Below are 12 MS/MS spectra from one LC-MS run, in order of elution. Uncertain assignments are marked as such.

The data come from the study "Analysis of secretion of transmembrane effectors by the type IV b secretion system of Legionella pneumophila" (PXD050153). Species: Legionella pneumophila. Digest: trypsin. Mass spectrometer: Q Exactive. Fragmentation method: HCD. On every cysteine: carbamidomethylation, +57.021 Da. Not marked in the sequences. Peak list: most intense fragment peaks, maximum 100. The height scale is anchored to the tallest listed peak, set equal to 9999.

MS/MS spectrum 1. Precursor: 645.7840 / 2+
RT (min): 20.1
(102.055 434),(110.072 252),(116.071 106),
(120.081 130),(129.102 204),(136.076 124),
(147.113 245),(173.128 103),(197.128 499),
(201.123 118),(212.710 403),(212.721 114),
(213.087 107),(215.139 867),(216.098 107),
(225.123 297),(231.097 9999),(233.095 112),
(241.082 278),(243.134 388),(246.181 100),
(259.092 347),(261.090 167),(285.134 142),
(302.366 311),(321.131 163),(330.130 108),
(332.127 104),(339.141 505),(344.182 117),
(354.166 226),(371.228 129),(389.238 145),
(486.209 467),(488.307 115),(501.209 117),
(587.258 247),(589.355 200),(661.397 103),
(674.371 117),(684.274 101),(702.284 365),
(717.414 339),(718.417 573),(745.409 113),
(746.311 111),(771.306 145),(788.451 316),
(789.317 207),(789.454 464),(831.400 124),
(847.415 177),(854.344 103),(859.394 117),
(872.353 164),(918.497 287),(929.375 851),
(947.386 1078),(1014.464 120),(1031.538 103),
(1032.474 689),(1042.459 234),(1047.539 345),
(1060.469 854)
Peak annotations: 231.097 = y2 | 344.182 = y3 | 339.141 = b3 | 486.209 = b4 | 587.258 = b5 | 702.284 = b6 | 789.317 = b7 | 947.386 = b9 | 1060.469 = b10 | 213.087 = y2-H2O | 321.131 = b3-H2O | 684.274 = b6-H2O | 771.306 = b7-H2O | 872.353 = b8-H2O | 929.375 = b9-H2O | 1042.459 = b10-H2O | 1032.474 = a10 | 285.134 = internal HF | 501.209 = internal HFTD | 110.072 = Imm-H | 120.081 = Imm-F
Proposed peptides:
#1 NSHFTDSTGLPD	99%
Intensity explained: 63%; Backbone bonds with an ion: 7 of 11; Termini: one end was not made by the enzyme; Stretches of unproven order: N1-H3, T8-G9, P11-D12

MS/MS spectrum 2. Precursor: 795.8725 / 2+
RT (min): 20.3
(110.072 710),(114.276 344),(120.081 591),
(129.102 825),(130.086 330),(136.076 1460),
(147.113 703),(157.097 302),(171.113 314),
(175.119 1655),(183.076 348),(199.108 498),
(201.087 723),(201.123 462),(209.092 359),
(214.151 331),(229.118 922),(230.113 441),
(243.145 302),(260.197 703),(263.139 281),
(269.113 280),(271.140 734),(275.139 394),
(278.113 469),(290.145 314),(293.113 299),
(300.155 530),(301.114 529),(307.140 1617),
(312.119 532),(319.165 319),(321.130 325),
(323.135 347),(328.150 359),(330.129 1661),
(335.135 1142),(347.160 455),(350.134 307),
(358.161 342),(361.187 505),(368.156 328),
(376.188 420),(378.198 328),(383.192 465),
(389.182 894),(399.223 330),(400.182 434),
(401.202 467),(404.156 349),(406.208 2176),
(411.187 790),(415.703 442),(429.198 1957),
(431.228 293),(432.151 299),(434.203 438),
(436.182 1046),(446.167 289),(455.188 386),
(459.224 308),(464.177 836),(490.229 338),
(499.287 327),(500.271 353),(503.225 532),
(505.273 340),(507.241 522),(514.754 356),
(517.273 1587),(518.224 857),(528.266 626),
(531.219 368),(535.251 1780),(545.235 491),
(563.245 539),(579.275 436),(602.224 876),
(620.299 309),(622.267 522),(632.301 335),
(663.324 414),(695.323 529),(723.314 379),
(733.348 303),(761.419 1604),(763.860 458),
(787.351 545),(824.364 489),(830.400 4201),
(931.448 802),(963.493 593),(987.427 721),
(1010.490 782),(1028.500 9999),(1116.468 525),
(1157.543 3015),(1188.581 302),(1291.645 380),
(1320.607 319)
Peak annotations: no ion series assigned
Proposed peptides: no reliable match

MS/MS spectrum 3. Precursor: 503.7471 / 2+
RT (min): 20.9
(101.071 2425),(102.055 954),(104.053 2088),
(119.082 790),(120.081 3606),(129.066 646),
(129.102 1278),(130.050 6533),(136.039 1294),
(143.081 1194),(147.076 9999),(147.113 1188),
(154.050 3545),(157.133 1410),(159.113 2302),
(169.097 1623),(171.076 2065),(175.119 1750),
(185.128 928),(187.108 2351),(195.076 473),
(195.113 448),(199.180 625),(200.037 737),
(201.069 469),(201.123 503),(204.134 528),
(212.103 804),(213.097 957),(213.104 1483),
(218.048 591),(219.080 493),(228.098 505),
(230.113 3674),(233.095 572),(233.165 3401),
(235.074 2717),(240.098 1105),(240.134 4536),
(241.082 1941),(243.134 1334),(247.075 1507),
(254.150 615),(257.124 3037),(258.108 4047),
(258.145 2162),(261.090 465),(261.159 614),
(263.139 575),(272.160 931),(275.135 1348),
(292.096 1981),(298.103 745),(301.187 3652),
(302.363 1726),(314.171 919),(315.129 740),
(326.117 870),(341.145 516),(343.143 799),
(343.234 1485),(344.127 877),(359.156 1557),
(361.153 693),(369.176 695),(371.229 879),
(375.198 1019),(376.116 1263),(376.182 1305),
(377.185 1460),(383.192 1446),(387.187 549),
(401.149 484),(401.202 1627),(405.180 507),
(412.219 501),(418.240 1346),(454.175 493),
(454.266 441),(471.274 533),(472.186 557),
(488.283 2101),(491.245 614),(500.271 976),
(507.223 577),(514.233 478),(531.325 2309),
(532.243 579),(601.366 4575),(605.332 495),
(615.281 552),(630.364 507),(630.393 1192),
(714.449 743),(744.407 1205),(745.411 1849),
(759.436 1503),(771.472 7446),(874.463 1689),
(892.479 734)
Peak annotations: 147.076 = y1 | 275.135 = y2 | 376.182 = y3 | 507.223 = y4 | 187.108 = b2 | 258.145 = b3 | 371.229 = b4 | 500.271 = b5 | 129.066 = y1-H2O | 130.050 = y1-NH3 | 257.124 = y2-H2O | 258.108 = y2-NH3 | 359.156 = y3-NH3 | 169.097 = b2-H2O | 240.134 = b3-H2O | 159.113 = a2 | 343.234 = a4 | 254.150 = internal SAI-H2O | 272.160 = internal SAI | 314.171 = internal AIE | 343.143 = internal MTQ-H2O | 361.153 = internal MTQ | 401.202 = internal SAIE | 101.071 = Imm-Q | 102.055 = Imm-E | 104.053 = Imm-M
Proposed peptides:
#1 VSAIEMTQQ	99%
Intensity explained: 37%; Backbone bonds with an ion: 7 of 8; Termini: one end was not made by the enzyme; Stretches of unproven order: V1-S2

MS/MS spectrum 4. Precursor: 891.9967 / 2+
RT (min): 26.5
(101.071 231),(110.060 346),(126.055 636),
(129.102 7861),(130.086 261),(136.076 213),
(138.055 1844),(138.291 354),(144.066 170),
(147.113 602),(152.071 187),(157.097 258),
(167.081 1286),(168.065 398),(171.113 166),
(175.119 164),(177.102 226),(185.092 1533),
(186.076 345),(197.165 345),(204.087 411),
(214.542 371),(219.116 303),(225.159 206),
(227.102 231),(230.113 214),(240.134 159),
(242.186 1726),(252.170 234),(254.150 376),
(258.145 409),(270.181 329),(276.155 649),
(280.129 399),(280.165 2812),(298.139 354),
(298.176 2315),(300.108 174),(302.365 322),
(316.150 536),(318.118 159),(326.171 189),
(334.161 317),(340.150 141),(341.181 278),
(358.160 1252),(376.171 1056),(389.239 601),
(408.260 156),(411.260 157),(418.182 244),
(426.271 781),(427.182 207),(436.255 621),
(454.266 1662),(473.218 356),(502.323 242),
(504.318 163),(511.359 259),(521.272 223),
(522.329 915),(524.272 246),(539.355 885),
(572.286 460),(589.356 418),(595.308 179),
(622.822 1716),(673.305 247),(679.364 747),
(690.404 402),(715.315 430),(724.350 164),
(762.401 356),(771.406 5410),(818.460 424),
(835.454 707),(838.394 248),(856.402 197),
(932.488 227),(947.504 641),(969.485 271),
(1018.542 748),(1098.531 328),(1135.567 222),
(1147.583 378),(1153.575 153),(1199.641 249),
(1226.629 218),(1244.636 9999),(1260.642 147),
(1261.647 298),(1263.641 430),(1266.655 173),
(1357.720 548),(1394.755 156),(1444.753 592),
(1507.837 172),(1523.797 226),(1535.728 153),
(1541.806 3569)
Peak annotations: 147.113 = y1 | 276.155 = y2 | 389.239 = y3 | 1444.753 = y13 | 1541.806 = y14 | 771.406 = y14 2+ | 242.186 = b2 | 454.266 = b4 | 1394.755 = b13 | 1507.837 = b14 | 129.102 = y1-H2O | 130.086 = y1-NH3 | 258.145 = y2-H2O | 1523.797 = y14-H2O | 762.401 = y14-H2O 2+ | 225.159 = b2-NH3 | 436.255 = b4-H2O | 524.272 = b5-NH3 | 426.271 = a4 | 298.139 = internal SVE-H2O | 316.150 = internal SVE | 326.171 = internal LPD | 101.071 = Imm-Q
Proposed peptides:
#1 KLPDSVELAIEAQLEK	85%
Intensity explained: 38%; Backbone bonds with an ion: 6 of 15; From protein: Phosphoglucosamine mutase (glmM, Q5ZRT4); Termini: one end was not made by the enzyme; Stretches of unproven order: K1-L2, S5-Q13

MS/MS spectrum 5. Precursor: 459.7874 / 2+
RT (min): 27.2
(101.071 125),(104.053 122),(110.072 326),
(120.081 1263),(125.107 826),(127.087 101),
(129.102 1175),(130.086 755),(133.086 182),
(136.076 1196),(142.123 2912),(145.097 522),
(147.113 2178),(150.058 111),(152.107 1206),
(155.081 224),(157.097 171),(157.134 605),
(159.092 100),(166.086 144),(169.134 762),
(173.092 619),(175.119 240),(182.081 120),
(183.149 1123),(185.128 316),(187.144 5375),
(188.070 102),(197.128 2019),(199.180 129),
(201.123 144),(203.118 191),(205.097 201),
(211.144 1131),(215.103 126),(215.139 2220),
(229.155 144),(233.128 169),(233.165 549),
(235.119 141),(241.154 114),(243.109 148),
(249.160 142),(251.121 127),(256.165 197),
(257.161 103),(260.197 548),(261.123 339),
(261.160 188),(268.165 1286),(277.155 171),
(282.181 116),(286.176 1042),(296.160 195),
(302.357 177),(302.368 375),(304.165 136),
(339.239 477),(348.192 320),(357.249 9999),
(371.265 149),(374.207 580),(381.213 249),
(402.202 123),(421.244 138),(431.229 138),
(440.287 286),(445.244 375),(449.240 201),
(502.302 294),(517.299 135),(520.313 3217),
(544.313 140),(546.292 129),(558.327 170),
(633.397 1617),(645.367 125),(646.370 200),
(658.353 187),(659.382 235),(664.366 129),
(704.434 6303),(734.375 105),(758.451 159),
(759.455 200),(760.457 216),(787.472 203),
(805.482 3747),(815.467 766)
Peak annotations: 147.113 = y1 | 260.197 = y2 | 357.249 = y3 | 520.313 = y4 | 633.397 = y5 | 704.434 = y6 | 805.482 = y7 | 215.139 = b2 | 286.176 = b3 | 659.382 = b6 | 129.102 = y1-H2O | 130.086 = y1-NH3 | 339.239 = y3-H2O | 502.302 = y4-H2O | 787.472 = y7-H2O | 197.128 = b2-H2O | 268.165 = b3-H2O | 544.313 = b5-H2O | 187.144 = a2 | 145.097 = internal TA-CO | 155.081 = internal TA-H2O | 157.134 = internal AL-CO | 173.092 = internal TA | 183.149 = internal PI-CO | 185.128 = internal AL | 211.144 = internal PI | 233.128 = internal YP-CO | 249.160 = internal LY-CO | 261.123 = internal YP | 277.155 = internal LY | 348.192 = internal ALY | 374.207 = internal LYP | 445.244 = internal ALYP | 449.240 = internal TALY | 136.076 = Imm-Y
Proposed peptides:
#1 LTALYPIK	99%
Intensity explained: 76%; Backbone bonds with an ion: 7 of 7; Termini: one end was not made by the enzyme; Stretches of unproven order: none

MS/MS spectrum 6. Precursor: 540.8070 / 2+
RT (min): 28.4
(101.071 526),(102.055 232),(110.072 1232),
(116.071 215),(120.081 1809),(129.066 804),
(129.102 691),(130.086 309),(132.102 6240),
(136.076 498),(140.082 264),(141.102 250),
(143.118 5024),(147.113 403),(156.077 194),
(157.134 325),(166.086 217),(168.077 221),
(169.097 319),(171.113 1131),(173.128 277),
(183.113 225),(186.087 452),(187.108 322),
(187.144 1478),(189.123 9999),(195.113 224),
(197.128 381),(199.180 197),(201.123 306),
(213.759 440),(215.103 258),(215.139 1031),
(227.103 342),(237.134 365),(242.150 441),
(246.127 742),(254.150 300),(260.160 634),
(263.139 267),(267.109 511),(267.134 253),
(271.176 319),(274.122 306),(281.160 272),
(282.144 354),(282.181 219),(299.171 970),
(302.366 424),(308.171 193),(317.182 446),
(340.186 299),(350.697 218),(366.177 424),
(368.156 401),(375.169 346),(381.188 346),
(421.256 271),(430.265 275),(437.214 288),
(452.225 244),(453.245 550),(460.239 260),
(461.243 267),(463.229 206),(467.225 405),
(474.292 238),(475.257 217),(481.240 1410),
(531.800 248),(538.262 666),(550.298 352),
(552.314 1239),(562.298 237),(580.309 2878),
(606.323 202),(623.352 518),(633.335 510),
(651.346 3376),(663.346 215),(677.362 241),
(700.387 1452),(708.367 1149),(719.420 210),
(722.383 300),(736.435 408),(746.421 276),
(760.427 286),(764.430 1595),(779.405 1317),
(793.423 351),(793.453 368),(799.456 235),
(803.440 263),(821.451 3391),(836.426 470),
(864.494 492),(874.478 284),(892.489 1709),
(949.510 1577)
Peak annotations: 132.102 = y1 | 189.123 = y2 | 260.160 = y3 | 317.182 = y4 | 430.265 = y5 | 215.139 = b2 | 481.240 = b4 | 580.309 = b5 | 651.346 = b6 | 764.430 = b7 | 821.451 = b8 | 892.489 = b9 | 949.510 = b10 | 475.257 = b10 2+ | 171.113 = y2-H2O | 242.150 = y3-H2O | 299.171 = y4-H2O | 197.128 = b2-H2O | 463.229 = b4-H2O | 562.298 = b5-H2O | 633.335 = b6-H2O | 746.421 = b7-H2O | 803.440 = b8-H2O | 874.478 = b9-H2O | 187.144 = a2 | 453.245 = a4 | 552.314 = a5 | 623.352 = a6 | 736.435 = a7 | 793.453 = a8 | 864.494 = a9 | 531.800 = p-H2O 2+ | 101.071 = internal GA-CO | 129.066 = internal GA | 186.087 = internal GAG | 237.134 = internal HV | 267.109 = internal EH | 308.171 = internal HVA | 366.177 = internal EHV | 368.156 = internal TEH | 421.256 = internal HVAL | 437.214 = internal EHVA | 467.225 = internal TEHV | 102.055 = Imm-E | 110.072 = Imm-H
Proposed peptides:
#1 LTEHVALGAGL	99%
Intensity explained: 66%; Backbone bonds with an ion: 8 of 10; Termini: one end was not made by the enzyme; Stretches of unproven order: L1-T2, E3-H4

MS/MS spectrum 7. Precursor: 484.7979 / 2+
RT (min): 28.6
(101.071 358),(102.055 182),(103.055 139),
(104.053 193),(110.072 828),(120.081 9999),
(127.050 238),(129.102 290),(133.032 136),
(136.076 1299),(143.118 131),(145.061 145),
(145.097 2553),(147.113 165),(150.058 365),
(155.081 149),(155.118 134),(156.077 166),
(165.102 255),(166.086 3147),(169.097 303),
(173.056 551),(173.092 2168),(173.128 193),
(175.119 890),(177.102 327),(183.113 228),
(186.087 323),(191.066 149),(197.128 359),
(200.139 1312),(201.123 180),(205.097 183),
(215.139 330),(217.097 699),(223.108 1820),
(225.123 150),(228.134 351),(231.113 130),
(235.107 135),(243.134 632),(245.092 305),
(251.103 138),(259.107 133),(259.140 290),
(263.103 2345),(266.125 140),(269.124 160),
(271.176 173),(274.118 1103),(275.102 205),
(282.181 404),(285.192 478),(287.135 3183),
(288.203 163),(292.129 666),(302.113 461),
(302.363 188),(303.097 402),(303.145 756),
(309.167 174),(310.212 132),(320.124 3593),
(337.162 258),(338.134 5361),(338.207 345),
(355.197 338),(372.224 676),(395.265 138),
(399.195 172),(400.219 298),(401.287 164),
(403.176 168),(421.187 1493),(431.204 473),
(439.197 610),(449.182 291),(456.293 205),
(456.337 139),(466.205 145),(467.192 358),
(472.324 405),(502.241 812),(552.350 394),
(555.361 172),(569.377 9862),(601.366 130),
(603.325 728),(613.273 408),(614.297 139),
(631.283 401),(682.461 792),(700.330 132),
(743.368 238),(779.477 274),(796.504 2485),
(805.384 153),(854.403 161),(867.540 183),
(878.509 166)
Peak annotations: 175.119 = y1 | 288.203 = y2 | 401.287 = y3 | 472.324 = y4 | 569.377 = y5 | 285.192 = y5 2+ | 682.461 = y6 | 796.504 = y7 | 867.540 = y8 | 173.092 = b2 | 287.135 = b3 | 400.219 = b4 | 271.176 = y2-NH3 | 552.350 = y5-NH3 | 779.477 = y7-NH3 | 155.081 = b2-H2O | 269.124 = b3-H2O | 145.097 = a2 | 259.140 = a3 | 372.224 = a4 | 282.181 = internal IPA | 395.265 = internal IPAI
Proposed peptides:
#1 TANIPAILR	99%
Intensity explained: 34%; Backbone bonds with an ion: 8 of 8; Termini: one end was not made by the enzyme; Stretches of unproven order: none

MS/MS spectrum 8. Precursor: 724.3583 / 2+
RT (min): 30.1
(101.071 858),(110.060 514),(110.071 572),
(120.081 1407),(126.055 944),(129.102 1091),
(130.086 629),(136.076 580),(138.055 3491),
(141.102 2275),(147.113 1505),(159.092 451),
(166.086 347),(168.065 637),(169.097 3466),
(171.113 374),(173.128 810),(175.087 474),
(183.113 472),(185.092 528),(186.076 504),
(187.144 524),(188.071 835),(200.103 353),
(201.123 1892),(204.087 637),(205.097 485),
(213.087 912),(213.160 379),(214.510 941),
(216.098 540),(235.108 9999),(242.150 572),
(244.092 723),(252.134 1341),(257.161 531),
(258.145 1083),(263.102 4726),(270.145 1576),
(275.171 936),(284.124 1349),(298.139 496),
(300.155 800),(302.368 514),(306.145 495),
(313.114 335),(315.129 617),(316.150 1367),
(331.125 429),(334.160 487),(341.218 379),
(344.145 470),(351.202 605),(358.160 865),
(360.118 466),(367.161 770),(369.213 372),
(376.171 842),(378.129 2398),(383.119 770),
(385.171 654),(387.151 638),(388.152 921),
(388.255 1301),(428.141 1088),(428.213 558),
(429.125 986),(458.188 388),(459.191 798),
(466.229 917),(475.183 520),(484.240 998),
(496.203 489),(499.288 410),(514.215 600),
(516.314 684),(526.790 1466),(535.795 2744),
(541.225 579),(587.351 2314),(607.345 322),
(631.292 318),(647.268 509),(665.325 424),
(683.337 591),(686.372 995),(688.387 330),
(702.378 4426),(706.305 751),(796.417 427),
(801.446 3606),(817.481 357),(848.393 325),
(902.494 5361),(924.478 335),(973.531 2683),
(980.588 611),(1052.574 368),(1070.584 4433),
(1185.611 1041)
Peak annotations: 147.113 = y1 | 275.171 = y2 | 388.255 = y3 | 516.314 = y4 | 587.351 = y5 | 702.378 = y6 | 801.446 = y7 | 902.494 = y8 | 973.531 = y9 | 1070.584 = y10 | 535.795 = y10 2+ | 1185.611 = y11 | 263.102 = b2 | 378.129 = b3 | 475.183 = b4 | 647.268 = b6 | 129.102 = y1-H2O | 130.086 = y1-NH3 | 257.161 = y2-H2O | 258.145 = y2-NH3 | 499.288 = y4-NH3 | 1052.574 = y10-H2O | 526.790 = y10-H2O 2+ | 360.118 = b3-H2O | 235.108 = a2 | 141.102 = internal PA-CO | 169.097 = internal PA | 173.128 = internal TV-CO | 183.113 = internal TV-H2O | 185.092 = internal DP-CO | 200.103 = internal AQ | 201.123 = internal TV | 213.087 = internal DP | 242.150 = internal QL | 252.134 = internal PAT-H2O | 270.145 = internal PAT | 284.124 = internal DPA | 298.139 = internal TVD-H2O | 315.129 = internal DAQ | 316.150 = internal TVD | 369.213 = internal PATV | 385.171 = internal DPAT | 428.213 = internal DAQL | 484.240 = internal PATVD | 101.071 = Imm-Q | 120.081 = Imm-F
Proposed peptides:
#1 DFDPATVDAQLQK	99%
Intensity explained: 69%; Backbone bonds with an ion: 11 of 12; Termini: one end was not made by the enzyme; Stretches of unproven order: D1-F2

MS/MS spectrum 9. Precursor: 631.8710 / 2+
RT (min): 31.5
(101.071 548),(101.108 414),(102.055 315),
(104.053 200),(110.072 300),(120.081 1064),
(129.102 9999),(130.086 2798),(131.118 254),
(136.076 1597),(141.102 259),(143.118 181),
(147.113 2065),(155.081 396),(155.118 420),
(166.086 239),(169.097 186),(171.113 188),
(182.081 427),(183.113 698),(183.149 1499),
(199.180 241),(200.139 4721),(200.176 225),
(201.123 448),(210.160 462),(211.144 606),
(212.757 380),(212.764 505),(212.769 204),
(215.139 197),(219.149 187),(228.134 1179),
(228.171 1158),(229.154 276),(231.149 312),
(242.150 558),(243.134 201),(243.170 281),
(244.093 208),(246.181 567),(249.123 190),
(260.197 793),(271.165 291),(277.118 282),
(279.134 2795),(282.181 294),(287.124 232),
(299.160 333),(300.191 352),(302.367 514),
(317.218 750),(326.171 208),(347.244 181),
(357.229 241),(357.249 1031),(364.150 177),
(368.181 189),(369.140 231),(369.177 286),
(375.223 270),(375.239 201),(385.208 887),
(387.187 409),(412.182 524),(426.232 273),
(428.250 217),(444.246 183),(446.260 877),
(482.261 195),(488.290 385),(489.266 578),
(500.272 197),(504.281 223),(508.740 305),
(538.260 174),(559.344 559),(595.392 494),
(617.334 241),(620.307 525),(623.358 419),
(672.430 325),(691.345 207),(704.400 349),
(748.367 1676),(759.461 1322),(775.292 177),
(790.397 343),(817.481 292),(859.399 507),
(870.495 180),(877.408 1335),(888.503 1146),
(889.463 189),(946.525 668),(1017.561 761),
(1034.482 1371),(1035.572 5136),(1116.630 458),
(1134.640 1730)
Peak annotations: 147.113 = y1 | 246.181 = y2 | 317.218 = y3 | 446.260 = y4 | 559.344 = y5 | 672.430 = y6 | 759.461 = y7 | 888.503 = y8 | 1035.572 = y9 | 1134.640 = y10 | 228.171 = b2 | 375.239 = b3 | 504.281 = b4 | 704.400 = b6 | 817.481 = b7 | 946.525 = b8 | 1017.561 = b9 | 1116.630 = b10 | 129.102 = y1-H2O | 130.086 = y1-NH3 | 229.154 = y2-NH3 | 300.191 = y3-NH3 | 428.250 = y4-H2O | 870.495 = y8-H2O | 210.160 = b2-H2O | 211.144 = b2-NH3 | 357.229 = b3-H2O | 101.108 = a1 | 200.176 = a2 | 347.244 = a3 | 623.358 = p-NH3 2+ | 364.150 = internal FES | 102.055 = Imm-E | 120.081 = Imm-F
Proposed peptides:
#1 KVFESLIEAVK	99%
Intensity explained: 50%; Backbone bonds with an ion: 10 of 10; Termini: one end was not made by the enzyme; Stretches of unproven order: none

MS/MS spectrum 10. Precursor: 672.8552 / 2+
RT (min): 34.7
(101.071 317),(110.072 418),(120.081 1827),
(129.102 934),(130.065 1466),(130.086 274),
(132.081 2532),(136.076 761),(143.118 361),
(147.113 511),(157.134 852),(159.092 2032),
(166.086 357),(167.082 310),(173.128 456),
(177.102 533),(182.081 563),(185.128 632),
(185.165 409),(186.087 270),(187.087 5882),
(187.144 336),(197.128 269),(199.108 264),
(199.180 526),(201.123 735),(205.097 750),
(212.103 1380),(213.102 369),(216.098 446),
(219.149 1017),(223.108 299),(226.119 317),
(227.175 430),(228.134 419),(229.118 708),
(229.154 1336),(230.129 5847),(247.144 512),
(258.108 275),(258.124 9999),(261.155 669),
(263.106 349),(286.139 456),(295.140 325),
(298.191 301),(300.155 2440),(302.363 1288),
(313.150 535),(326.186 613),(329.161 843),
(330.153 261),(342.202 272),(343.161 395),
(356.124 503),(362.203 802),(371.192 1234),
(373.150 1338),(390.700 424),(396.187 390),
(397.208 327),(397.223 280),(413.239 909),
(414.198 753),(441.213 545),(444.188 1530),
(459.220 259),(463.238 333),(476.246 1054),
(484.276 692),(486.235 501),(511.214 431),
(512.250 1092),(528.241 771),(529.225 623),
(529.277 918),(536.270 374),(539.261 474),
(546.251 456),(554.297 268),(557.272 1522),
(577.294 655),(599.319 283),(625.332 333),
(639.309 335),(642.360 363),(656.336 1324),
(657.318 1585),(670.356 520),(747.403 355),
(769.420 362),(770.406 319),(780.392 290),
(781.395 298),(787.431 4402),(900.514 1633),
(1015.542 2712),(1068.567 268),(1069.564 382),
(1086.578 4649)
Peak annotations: 147.113 = y1 | 261.155 = y2 | 362.203 = y3 | 476.246 = y4 | 577.294 = y5 | 787.431 = y7 | 900.514 = y8 | 1015.542 = y9 | 1086.578 = y10 | 258.124 = b2 | 329.161 = b3 | 444.188 = b4 | 557.272 = b5 | 670.356 = b6 | 129.102 = y1-H2O | 130.086 = y1-NH3 | 459.220 = y4-NH3 | 656.336 = y6-H2O | 657.318 = y6-NH3 | 769.420 = y7-H2O | 770.406 = y7-NH3 | 1068.567 = y10-H2O | 539.261 = b5-H2O | 230.129 = a2 | 529.277 = a5 | 642.360 = a6 | 199.108 = internal PT | 199.180 = internal LL-CO | 201.123 = internal DL-CO | 216.098 = internal TN | 227.175 = internal LL | 229.118 = internal DL | 295.140 = internal PTN-H2O | 300.155 = internal ADL | 313.150 = internal PTN | 342.202 = internal DLL | 373.150 = internal WAD | 413.239 = internal ADLL | 414.198 = internal PTNT | 486.235 = internal WADL | 528.241 = internal PTNTN | 159.092 = Imm-W | 1069.564 = y10-H2O isotope
Proposed peptides:
#1 AWADLLPTNTNK picked at isotope +1	99%
Intensity explained: 60%; Backbone bonds with an ion: 10 of 11; Stretches of unproven order: A1-W2

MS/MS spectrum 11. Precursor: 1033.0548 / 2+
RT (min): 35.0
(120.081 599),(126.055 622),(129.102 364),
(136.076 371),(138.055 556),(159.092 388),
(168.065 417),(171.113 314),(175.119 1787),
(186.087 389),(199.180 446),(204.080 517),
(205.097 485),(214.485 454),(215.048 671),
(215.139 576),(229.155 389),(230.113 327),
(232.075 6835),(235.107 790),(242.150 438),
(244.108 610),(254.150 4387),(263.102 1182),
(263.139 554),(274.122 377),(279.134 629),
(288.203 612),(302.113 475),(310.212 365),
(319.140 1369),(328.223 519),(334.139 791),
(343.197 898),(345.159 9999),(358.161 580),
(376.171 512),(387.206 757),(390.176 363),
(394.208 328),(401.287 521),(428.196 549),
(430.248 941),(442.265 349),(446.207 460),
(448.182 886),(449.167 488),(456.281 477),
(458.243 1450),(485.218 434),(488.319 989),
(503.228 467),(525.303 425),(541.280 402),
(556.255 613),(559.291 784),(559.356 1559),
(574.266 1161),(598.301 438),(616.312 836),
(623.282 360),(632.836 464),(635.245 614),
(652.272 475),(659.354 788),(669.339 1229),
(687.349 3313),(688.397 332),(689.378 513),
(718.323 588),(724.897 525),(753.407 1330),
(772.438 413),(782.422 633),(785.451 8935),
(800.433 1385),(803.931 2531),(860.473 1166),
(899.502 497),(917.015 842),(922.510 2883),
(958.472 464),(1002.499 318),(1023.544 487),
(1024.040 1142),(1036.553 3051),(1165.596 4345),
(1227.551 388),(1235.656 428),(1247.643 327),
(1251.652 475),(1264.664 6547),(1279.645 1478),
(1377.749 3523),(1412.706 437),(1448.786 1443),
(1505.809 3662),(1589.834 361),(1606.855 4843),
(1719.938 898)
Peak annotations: 175.119 = y1 | 288.203 = y2 | 401.287 = y3 | 488.319 = y4 | 559.356 = y5 | 688.397 = y6 | 785.451 = y7 | 922.510 = y8 | 1036.553 = y9 | 1165.596 = y10 | 1264.664 = y11 | 632.836 = y11 2+ | 1377.749 = y12 | 689.378 = y12 2+ | 1448.786 = y13 | 724.897 = y13 2+ | 1505.809 = y14 | 753.407 = y14 2+ | 1606.855 = y15 | 803.931 = y15 2+ | 1719.938 = y16 | 860.473 = y16 2+ | 917.015 = y17 2+ | 232.075 = b2 | 345.159 = b3 | 458.243 = b4 | 559.291 = b5 | 616.312 = b6 | 687.349 = b7 | 800.433 = b8 | 899.502 = b9 | 1279.645 = b12 | 1247.643 = y11-NH3 | 1589.834 = y15-NH3 | 541.280 = b5-H2O | 598.301 = b6-H2O | 669.339 = b7-H2O | 782.422 = b8-H2O | 204.080 = a2 | 430.248 = a4 | 659.354 = a7 | 772.438 = a8 | 1251.652 = a12 | 1023.544 = p-H2O 2+ | 1024.040 = p-NH3 2+ | 215.139 = internal IT | 230.113 = internal TGA | 242.150 = internal GAI | 274.122 = internal CL | 310.212 = internal LIT-H2O | 328.223 = internal LIT | 343.197 = internal ITGA | 387.206 = internal CLI
Proposed peptides:
#1 ACLITGAIVENHPEASLLR picked at isotope +1	99%
Intensity explained: 76%; Backbone bonds with an ion: 17 of 18; Stretches of unproven order: A1-C2

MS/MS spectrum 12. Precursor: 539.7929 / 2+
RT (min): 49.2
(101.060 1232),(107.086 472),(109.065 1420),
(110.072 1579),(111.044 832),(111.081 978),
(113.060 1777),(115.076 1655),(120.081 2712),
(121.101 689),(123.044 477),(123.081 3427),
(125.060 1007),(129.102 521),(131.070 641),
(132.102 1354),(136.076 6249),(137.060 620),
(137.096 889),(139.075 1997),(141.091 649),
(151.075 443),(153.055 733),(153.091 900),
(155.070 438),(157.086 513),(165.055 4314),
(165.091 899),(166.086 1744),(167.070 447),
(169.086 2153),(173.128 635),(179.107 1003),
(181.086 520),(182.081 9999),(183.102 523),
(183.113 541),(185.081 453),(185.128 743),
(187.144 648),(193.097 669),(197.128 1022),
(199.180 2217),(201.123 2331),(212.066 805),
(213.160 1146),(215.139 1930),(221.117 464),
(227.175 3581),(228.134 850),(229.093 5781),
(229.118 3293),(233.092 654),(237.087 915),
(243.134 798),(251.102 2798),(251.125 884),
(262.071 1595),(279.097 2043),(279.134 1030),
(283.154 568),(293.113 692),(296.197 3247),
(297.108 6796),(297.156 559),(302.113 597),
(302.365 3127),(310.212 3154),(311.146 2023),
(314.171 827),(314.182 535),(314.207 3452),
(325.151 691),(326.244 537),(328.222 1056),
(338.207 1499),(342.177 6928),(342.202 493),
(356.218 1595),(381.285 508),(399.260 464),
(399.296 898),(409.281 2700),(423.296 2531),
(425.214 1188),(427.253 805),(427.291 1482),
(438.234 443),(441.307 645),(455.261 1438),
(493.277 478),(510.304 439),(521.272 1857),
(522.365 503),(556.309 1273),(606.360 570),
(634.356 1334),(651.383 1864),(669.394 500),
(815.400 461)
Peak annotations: 182.081 = y1 | 297.108 = y2 | 229.093 = b2 | 342.177 = b3 | 455.261 = b4 | 556.309 = b5 | 669.394 = b6 | 279.097 = y2-H2O | 212.066 = b2-NH3 | 325.151 = b3-NH3 | 438.234 = b4-NH3 | 651.383 = b6-H2O | 314.182 = a3 | 310.212 = internal ILT-H2O | 328.222 = internal ILT | 342.202 = internal IID | 441.307 = internal ILTI | 136.076 = Imm-Y
Proposed peptides:
#1 NNILTIIDY	99%
Intensity explained: 33%; Backbone bonds with an ion: 7 of 8; Termini: one end was not made by the enzyme; Stretches of unproven order: none